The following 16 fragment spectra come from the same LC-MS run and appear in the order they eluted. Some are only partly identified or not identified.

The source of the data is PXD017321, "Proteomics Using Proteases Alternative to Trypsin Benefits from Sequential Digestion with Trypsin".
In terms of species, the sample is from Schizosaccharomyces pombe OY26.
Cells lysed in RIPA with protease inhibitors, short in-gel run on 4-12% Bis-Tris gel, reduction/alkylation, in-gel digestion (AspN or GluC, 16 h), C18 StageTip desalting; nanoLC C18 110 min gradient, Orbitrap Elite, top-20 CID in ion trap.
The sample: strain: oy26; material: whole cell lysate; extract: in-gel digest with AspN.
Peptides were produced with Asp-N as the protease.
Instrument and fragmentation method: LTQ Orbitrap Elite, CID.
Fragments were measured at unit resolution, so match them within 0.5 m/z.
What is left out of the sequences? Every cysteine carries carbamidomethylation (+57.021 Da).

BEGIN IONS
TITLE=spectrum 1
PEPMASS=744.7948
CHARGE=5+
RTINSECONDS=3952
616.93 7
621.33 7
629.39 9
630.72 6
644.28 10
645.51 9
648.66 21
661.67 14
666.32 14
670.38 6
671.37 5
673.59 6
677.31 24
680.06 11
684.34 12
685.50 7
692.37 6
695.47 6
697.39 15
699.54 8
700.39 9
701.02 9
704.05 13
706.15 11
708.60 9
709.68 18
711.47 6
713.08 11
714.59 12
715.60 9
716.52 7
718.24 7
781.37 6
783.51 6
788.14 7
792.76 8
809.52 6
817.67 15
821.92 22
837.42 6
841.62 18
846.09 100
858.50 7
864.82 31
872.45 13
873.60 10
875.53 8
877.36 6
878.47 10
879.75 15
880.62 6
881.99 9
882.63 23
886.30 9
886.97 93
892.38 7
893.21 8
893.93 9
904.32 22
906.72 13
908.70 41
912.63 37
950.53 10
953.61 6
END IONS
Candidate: DRSKKIKVDKEALESYKLNSEQSGIYRVNYSA picked at isotope +1
Posterior probability: 0.75
Other possibilities: none found
Fragment annotation:
864.82  b15++
872.45  y7+

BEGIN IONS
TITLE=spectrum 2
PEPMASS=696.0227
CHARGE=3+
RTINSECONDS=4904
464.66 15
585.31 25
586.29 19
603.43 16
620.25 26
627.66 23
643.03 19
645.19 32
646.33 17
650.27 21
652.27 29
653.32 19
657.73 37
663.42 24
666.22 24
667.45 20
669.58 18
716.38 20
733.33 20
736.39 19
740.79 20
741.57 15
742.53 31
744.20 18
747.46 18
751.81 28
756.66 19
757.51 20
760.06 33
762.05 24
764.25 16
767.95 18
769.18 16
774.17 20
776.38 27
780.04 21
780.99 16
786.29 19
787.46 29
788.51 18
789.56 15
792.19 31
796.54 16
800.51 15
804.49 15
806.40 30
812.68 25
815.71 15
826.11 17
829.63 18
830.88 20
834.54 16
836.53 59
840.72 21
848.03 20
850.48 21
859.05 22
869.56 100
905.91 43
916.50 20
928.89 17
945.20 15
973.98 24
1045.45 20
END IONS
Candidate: DARNKLN[Deamidated]DLEEALQQAKE
Posterior probability: 0.50
Other possibilities: DARN[Deamidated]KLNDLEEALQQAKE (prob. 0.35); DARNKLNDLEEALQQAKE picked at isotope +1 (prob. 0.10)
A deamidated peptide is hard to tell from a heavier isotope of the unmodified one.
Fragment annotation for the leading candidate:
585.31  b5+ or y5-H2O+
603.43  y5+
650.27  b11++
657.73  y17+++
716.38  y6+
742.53  b13++
787.46  y7+
788.51  y7+ 13C
806.40  b14++
815.71  y14++
905.91  b16++
916.50  y8+
1045.45  y9+

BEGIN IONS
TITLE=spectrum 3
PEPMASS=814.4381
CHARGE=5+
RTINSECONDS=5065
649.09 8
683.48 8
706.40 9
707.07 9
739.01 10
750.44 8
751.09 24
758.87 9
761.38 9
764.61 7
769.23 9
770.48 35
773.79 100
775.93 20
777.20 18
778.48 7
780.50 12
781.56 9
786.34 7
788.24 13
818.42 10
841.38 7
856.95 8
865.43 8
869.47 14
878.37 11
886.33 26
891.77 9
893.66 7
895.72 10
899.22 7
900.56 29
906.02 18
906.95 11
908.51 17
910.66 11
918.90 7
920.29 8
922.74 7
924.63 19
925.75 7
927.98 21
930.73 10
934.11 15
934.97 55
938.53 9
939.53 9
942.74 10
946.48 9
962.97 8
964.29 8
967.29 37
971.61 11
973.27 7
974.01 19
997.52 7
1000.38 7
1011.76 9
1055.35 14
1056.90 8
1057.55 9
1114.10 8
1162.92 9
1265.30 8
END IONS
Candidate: DGIQRPLKQIFDKSQSIYIPRGINTESLNREHKW picked at isotope +1
Posterior probability: 0.85
Other possibilities: none found
Residues the ladder does not order: D1-L7, Q9-F11, S14-L28, N29-W34
Fragment annotation:
649.09  b11++
706.40  b12++
770.48  b13++
780.50  b7+
869.47  y6+
908.51  b8+

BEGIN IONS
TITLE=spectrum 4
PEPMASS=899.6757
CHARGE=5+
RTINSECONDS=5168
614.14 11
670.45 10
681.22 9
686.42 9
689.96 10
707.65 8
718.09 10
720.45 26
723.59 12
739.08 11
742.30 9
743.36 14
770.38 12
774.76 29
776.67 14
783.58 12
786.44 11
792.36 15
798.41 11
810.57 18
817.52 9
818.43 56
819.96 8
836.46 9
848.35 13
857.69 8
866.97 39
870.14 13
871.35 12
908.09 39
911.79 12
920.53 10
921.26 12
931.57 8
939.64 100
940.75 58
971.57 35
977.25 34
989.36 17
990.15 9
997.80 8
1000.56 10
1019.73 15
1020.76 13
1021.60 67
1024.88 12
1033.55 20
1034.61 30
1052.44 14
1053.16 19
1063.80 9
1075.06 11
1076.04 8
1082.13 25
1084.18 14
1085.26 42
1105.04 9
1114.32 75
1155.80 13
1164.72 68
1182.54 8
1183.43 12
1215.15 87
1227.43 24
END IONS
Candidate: DKVEKVVVSNKIVGSPCLLTTGQYGWSAN[Deamidated]M[Oxidation]ERIMKAQALR
Posterior probability: 0.50
Other possibilities: DKVEKVVVSNKIVGSPCLLTTGQYGWSANM[Oxidation]ER[Deamidated]IMKAQALR (prob. 0.15); DKVEKVVVSNKIVGSPCLLTTGQYGWSANMERIM[Oxidation]KAQ[Deamidated]ALR (prob. 0.10); DKVEKVVVSNKIVGSPCLLTTGQYGWSANM[Oxidation]ERIMKAQALR picked at isotope +1 (prob. 0.05)
Fragment annotation for the leading candidate:
670.45  b12++
686.42  y6+
798.41  b7+
817.52  y7+
818.43  y14++ or b23+++
920.53  b17++
971.57  y25+++
977.25  b18++
1021.60  y17++
1033.55  b19++
1084.18  b20++
1114.32  y19++
1164.72  y20++
1215.15  y21++

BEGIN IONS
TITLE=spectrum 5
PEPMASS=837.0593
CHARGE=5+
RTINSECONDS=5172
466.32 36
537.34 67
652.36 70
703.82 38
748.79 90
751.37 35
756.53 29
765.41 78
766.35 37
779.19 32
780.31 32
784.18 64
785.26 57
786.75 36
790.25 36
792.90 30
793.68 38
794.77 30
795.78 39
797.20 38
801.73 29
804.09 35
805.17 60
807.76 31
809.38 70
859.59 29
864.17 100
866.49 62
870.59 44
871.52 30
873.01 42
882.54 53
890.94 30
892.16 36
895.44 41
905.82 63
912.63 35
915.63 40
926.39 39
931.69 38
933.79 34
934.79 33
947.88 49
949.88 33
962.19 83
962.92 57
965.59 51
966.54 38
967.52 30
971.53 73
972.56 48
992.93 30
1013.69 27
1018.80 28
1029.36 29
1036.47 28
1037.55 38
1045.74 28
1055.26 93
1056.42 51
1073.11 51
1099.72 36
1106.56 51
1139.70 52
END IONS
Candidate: DKLKAERERGITIDIALWKFETPKYNVTVIDAPGHR picked at isotope +1
Posterior probability: 0.90
Other possibilities: none found
Residues the ladder does not order: D1-W18, K19-V27, T28-V29, P33-R36
Fragment annotation:
466.32  y4+
537.34  y5+
652.36  y6+
765.41  y7+
766.35  y7+ 13C
965.59  y9+
966.54  y9+ 13C
1036.47  y18++
1055.26  b18++

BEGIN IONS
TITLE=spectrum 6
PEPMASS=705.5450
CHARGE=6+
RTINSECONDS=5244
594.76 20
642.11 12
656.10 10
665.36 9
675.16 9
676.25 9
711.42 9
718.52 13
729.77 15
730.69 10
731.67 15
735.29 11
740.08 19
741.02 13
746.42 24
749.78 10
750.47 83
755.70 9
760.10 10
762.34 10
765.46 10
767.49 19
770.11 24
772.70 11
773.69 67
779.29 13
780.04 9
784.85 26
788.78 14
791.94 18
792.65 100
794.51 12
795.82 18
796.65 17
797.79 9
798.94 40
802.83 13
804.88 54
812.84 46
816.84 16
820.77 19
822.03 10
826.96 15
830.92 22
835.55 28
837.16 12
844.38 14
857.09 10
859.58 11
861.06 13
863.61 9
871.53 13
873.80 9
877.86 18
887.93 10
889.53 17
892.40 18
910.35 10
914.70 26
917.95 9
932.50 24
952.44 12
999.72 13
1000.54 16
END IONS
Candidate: DHLHATAYQGHPLGRTILGPKENIESLTREDLLQYIK picked at isotope +1
Posterior probability: 0.90
Other possibilities: none found
Residues the ladder does not order: D1-A7, Y8-E30, D31-K37
Fragment annotation:
746.42  b7+
892.40  y7+

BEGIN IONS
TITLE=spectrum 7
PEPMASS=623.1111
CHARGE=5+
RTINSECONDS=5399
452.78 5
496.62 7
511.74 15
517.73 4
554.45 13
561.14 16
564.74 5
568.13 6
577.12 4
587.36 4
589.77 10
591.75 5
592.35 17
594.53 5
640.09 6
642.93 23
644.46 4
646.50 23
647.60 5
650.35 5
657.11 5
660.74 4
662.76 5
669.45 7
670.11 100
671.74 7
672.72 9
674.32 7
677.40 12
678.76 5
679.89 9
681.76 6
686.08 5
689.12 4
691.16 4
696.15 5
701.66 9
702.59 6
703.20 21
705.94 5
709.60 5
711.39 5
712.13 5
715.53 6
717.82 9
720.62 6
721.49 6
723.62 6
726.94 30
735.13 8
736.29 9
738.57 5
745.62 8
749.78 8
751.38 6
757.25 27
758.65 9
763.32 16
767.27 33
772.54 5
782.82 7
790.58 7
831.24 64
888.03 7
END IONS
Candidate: DQYLHRFPAYLQQLSMESN[Deamidated]GKAITRSG
Posterior probability: 0.35
Other possibilities: DQYLHRFPAYLQ[Deamidated]QLSMESNGKAITRSG (prob. 0.10); DQYLHRFPAYLQQ[Deamidated]LSMESNGKAITRSG (prob. 0.10); DQ[Deamidated]YLHRFPAYLQQLSMESNGKAITRSG (prob. 0.05)
The site of the modification is ambiguous.
Fragment annotation for the leading candidate:
554.45  b13+++
646.50  b10++
670.11  y13++
703.20  b11++
767.27  y21+++ or b12++
831.24  b13++

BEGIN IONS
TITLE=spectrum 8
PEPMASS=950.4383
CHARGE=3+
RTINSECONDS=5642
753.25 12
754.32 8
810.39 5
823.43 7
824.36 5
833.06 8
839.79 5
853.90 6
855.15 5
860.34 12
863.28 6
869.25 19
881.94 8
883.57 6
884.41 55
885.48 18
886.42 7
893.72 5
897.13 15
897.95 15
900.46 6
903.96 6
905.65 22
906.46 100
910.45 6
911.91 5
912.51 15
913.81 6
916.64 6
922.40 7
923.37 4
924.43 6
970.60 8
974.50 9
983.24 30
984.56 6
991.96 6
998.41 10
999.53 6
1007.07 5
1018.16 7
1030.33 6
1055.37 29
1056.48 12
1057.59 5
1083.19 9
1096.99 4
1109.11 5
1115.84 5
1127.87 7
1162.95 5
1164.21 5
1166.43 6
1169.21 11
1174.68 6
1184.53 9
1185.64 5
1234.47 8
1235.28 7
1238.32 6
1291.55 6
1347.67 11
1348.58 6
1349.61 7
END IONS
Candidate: DMKKPQVGIASCWYEGNPCNMHLL picked at isotope +1
Posterior probability: 0.50
Other possibilities: DMKKPQ[Deamidated]VGIASCWYEGNPCNMHLL (prob. 0.25)
A deamidated peptide is hard to tell from a heavier isotope of the unmodified one.
Fragment annotation for the leading candidate:
810.39  b7-NH3+
884.41  y7+ or b8+
906.46  b23+++
983.24  y16++ or b17++
998.41  y8+
999.53  y8+ 13C
1055.37  y9+
1056.48  y9+ 13C
1184.53  y10+
1185.64  y10+ 13C
1347.67  y11+
1348.58  y11+ 13C

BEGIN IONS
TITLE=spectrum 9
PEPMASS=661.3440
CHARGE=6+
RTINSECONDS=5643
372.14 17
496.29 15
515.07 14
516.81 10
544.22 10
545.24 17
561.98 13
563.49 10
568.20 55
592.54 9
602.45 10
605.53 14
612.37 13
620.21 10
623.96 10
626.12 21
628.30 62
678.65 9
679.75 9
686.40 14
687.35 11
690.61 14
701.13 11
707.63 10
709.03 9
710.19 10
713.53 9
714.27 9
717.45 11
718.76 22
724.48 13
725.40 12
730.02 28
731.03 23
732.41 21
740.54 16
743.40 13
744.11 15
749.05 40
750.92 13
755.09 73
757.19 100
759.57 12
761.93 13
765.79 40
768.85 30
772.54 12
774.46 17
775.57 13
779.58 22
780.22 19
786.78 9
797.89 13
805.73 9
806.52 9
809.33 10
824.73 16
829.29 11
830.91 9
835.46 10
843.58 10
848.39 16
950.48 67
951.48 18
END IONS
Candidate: DAKNDSLQRVYGISFPDNKQMQEYKTFLAEAAKR picked at isotope +1
Posterior probability: 0.60
Other possibilities: DAKNDSLQRVYGISFPDN[Deamidated]KQMQEYKTFLAEAAKR (prob. 0.05)
A deamidated peptide is hard to tell from a heavier isotope of the unmodified one.
Fragment annotation for the leading candidate:
544.22  b5+
568.20  y10++
757.19  y19+++

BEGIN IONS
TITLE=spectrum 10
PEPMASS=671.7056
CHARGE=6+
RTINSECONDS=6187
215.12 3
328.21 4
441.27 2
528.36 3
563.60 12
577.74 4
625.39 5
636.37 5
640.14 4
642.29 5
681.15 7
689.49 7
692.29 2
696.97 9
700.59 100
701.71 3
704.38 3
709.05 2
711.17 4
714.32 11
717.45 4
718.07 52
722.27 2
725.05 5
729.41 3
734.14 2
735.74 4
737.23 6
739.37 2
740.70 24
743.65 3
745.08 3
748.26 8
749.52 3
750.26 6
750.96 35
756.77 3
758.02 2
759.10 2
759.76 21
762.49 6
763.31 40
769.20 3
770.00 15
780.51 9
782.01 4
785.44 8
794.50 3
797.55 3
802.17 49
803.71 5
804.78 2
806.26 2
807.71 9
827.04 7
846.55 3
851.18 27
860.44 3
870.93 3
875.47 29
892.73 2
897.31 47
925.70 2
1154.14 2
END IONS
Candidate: DVILSPPVSAERIVEIGPSPTLAGMAKRTLKLKYENM picked at isotope +1
Posterior probability: 0.85
Other possibilities: none found
Residues the ladder does not order: D1-V2, V8-P18, S19-M25, A26-K31, L32-M37
Fragment annotation:
215.12  b2+
328.21  b3+
441.27  b4+
528.36  b5+
625.39  b6+
704.38  b7-H2O+
718.07  y19+++
722.27  b7+
748.26  y12++
780.51  y6-NH3+
797.55  y6+
851.18  b16-H2O++

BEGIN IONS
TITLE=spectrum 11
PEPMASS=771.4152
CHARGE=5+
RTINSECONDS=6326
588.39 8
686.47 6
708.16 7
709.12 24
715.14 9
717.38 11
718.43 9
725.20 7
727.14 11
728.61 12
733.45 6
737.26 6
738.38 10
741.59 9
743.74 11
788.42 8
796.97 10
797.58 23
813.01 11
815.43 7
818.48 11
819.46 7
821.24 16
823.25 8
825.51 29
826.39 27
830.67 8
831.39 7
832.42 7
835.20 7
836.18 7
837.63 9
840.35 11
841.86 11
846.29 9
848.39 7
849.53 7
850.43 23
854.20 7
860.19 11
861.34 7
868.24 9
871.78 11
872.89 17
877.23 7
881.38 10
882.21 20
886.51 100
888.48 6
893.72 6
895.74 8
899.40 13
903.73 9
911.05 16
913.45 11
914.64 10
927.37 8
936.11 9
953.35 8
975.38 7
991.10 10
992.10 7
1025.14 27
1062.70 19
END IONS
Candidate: DPVGSVLLTNDGHAILREIEVAHPAAKSMIELARTQ picked at isotope +1
Posterior probability: 0.85
Other possibilities: none found
Residues the ladder does not order: D1-M29, L32-Q36
Fragment annotation:
588.39  y5+
717.38  y6+
830.67  y7+

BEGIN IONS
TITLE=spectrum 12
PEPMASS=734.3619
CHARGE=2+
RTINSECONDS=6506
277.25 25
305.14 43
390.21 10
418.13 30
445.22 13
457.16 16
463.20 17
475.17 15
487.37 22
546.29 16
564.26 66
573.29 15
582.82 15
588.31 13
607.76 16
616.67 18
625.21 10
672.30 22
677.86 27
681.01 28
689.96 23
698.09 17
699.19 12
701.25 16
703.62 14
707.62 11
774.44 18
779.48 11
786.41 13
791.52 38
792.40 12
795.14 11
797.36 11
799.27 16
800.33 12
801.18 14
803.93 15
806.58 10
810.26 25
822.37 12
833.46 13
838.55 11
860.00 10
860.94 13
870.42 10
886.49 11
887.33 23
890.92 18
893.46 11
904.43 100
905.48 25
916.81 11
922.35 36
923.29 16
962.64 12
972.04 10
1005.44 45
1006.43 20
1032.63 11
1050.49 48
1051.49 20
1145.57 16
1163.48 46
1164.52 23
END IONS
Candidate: [Acetyl]-DFIKNMITGTSQA
Posterior probability: 0.75
Other possibilities: none found
Fragment annotation:
305.14  y3+
390.21  a3+
418.13  b3+
445.22  y5-H2O+
463.20  y5+
546.29  b4+
564.26  y6+
791.52  b6+
792.40  b6+ 13C
886.49  b7-H2O+
904.43  b7+
905.48  b7+ 13C
922.35  y9+
923.29  y9+ 13C
1005.44  b8+
1006.43  b8+ 13C
1050.49  y10+
1051.49  y10+ 13C
1145.57  b10-H2O+ or y11-H2O+
1163.48  y11+ or b10+

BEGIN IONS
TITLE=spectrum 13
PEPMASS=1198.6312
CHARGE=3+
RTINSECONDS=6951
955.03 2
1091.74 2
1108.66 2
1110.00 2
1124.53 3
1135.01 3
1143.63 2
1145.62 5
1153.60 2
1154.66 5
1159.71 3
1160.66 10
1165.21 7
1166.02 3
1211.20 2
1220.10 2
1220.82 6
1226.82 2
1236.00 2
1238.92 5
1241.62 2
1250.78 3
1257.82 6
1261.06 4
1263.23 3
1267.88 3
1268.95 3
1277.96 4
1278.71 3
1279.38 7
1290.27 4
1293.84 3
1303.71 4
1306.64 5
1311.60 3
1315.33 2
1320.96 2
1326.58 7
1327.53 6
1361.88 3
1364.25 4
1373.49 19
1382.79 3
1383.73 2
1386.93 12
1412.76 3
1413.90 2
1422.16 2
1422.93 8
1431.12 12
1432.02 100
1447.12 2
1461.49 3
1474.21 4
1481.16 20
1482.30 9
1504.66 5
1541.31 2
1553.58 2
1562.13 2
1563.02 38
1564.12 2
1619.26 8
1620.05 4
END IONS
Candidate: DQLIYVPLPDEEARFSILQTQLRHTPVAEDV picked at isotope +1
Posterior probability: 0.45
Other possibilities: DQLIYVPLPDEEARFSILQTQ[Deamidated]LRHTPVAEDV (prob. 0.25); DQLIYVPLPDEEARFSILQ[Deamidated]TQLRHTPVAEDV (prob. 0.15)
A deamidated peptide is hard to tell from a heavier isotope of the unmodified one.
Fragment annotation for the leading candidate:
1154.66  b10+
1412.76  b12+
1413.90  b12+ 13C
1431.12  y25++
1481.16  y26++

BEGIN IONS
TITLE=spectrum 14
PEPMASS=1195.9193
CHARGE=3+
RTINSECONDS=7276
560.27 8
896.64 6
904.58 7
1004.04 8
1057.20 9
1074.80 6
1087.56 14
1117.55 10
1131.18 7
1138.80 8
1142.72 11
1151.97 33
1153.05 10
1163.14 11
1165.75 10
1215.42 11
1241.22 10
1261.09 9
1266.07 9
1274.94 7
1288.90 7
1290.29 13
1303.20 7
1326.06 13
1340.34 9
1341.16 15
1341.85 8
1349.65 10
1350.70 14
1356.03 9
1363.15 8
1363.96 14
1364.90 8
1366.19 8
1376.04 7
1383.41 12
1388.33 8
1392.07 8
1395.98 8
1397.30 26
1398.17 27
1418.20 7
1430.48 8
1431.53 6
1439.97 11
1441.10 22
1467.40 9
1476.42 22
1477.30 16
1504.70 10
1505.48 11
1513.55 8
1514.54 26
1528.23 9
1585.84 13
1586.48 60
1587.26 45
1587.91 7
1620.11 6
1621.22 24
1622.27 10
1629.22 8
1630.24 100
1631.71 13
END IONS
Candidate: DSKN[Deamidated]DPPMGCASFTAQVIILNHPGQISAGYSPVL
Posterior probability: 0.45
Other possibilities: DSKNDPPMGCASFTAQ[Deamidated]VIILNHPGQISAGYSPVL (prob. 0.20); DSKNDPPMGCASFTAQVIILN[Deamidated]HPGQISAGYSPVL (prob. 0.05)
The site of the modification is ambiguous.
Fragment annotation for the leading candidate:
560.27  y5-H2O+
904.58  b17++
1004.04  y19++
1131.18  b21++
1163.14  y22++
1341.85  y26-H2O++
1350.70  y26++
1388.33  b26-H2O++
1397.30  b26++
1441.10  b27++
1467.40  b28-H2O++
1476.42  b28++
1513.55  y29++
1586.48  b30++
1630.24  b31++

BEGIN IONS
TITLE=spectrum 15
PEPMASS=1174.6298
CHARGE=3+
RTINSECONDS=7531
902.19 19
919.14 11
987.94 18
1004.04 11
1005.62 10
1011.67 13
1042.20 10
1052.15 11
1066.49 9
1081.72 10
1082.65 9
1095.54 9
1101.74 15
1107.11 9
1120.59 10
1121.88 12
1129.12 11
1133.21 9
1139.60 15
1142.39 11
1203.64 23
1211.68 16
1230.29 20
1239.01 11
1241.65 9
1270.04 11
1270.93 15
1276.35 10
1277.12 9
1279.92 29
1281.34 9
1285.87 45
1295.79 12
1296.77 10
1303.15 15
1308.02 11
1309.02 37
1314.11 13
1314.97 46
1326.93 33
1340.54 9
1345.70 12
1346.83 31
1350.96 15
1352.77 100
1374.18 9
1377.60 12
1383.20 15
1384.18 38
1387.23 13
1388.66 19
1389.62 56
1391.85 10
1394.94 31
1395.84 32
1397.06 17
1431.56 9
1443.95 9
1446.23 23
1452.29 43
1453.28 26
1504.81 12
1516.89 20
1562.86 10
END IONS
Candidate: DAIKPTLM[Oxidation]QTLEGTPALVHAGPFANISIGASSILA picked at isotope +1
Posterior probability: 0.70
Other possibilities: none found
Fragment annotation:
1295.79  b25++
1391.85  y28++
1395.84  b27++
1452.29  b28++

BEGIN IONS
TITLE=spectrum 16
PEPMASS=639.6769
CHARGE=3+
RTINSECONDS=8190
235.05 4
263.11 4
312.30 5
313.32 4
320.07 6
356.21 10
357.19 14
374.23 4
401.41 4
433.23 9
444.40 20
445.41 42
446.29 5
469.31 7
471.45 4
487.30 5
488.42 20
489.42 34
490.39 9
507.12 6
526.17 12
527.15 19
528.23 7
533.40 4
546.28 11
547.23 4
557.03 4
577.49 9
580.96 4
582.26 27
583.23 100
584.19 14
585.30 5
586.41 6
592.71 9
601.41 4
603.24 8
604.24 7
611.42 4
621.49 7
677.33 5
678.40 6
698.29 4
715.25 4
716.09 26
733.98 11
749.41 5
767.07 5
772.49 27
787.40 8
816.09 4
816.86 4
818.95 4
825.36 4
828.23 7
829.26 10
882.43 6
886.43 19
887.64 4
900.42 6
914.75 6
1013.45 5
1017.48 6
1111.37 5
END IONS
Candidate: DFGLIGLAVMGQN[Deamidated]LILNGA
Posterior probability: 0.75
Other possibilities: DFGLIGLAVMGQ[Deamidated]NLILNGA (prob. 0.15)
The site of the modification is ambiguous.
Fragment annotation for the leading candidate:
235.05  a2+
263.11  b2+
320.07  b3+
356.21  y4-H2O+
357.19  y4-NH3+
374.23  y4+
433.23  b4+
487.30  y5+
546.28  b5+
547.23  b5+ 13C
582.26  y6-H2O+
583.23  y6-NH3+
584.19  y6-NH3+ 13C
592.71  b12-H2O++
603.24  b6+
716.09  b14++
772.49  b15++
787.40  b8+
825.36  y8-H2O+
829.26  b16++
886.43  b9+
900.42  y9+
1017.48  b10+